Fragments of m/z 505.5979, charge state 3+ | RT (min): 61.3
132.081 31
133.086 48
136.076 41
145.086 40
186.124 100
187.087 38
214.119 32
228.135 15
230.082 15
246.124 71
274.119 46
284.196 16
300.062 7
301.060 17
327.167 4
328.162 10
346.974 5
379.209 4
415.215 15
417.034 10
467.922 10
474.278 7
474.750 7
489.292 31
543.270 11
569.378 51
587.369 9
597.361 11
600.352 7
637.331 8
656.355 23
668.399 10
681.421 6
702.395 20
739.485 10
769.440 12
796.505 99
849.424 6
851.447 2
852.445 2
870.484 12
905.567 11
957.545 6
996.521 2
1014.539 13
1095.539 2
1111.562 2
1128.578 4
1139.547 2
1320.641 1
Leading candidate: SWLNGSTLLQHMK
Confidence in the match: near certain, 99%
Modified residues: none | Formula: C67H107N19O19S | Calculated monoisotopic mass: 1513.7711 Da | Precursor neutral mass: 1513.772 Da | Residues whose order the peaks leave open: S1-W2, G5-S6, H11-K13
Peaks accounted for: {"246.124": "a2", "274.119": "b2", "379.209": "internal-LQH", "415.215": "y3", "543.270": "y4", "656.355": "y5", "769.440": "y6", "870.484": "y7", "996.521": "y9-H2O", "1014.539": "y9", "1111.562": "y10-NH3", "1128.578": "y10"}

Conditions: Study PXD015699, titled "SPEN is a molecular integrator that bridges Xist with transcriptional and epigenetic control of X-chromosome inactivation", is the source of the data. Species sampled: Mus musculus. Sample details: material: nuclear extract; extract: GFP-trap immunoprecipitate. The protein sample was treated with trypsin for digestion. The instrument in this experiment was Q Exactive HF-X; ions were fragmented by HCD.